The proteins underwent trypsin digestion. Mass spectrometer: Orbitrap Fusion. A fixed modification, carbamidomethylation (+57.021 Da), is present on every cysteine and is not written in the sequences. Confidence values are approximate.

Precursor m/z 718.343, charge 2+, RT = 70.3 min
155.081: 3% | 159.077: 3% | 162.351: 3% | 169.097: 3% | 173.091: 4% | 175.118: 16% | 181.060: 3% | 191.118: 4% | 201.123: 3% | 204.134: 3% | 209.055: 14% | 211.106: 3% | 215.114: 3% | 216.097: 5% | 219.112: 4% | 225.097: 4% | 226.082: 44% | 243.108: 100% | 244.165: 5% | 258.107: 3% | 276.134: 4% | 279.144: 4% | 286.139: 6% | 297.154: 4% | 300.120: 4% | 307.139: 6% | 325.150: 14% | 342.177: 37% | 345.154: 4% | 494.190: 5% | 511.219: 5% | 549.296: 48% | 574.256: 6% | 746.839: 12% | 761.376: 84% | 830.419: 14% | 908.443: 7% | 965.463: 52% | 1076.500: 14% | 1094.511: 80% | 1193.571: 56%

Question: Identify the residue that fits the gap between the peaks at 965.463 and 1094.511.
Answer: The separation is 129.048, consistent with glutamate (E) at residue mass 129.043.

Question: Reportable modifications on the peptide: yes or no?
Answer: Negative.

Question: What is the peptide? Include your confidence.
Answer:
- NQVEGFPDSSTVR, probability 0.99

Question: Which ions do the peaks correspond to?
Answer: 175.118 y1; 201.123 TV internal; 215.114 a2; 225.097 b2-H2O; 226.082 b2-NH3; 243.108 b2; 286.139 VEG internal; 300.120 PDS internal; 325.150 b3-NH3; 342.177 b3; 549.296 y5; 761.376 y7; 908.443 y8; 965.463 y9; 1076.500 y10-H2O; 1094.511 y10; 1193.571 y11

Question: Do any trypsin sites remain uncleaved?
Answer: There are none.